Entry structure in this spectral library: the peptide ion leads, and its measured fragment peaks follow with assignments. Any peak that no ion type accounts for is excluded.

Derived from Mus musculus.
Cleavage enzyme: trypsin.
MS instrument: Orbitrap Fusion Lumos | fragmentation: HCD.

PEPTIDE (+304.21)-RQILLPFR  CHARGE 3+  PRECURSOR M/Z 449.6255
112.0871 11 immonium R-NH3
158.0925 17 y1-NH3
175.1191 100 y1
217.1339 19 internal-PF-CO
231.1617 26 b1++
245.1290 15 internal-PF
286.6780 14 b2-NH3++
295.1908 11 b2++
305.1612 16 y2-NH3
351.7328 13 b3++
402.2139 56 y3-NH3
408.2752 45 b4++
419.2406 71 y3
461.3163 10 b1
464.8174 80 b5++
513.3482 13 b6++
532.3250 39 y4
572.3487 39 b2-NH3
645.4092 59 y5
685.4335 23 b3-NH3
758.4936 31 y6
798.5156 9 b4-NH3
886.5526 42 y7
Match confidence: confident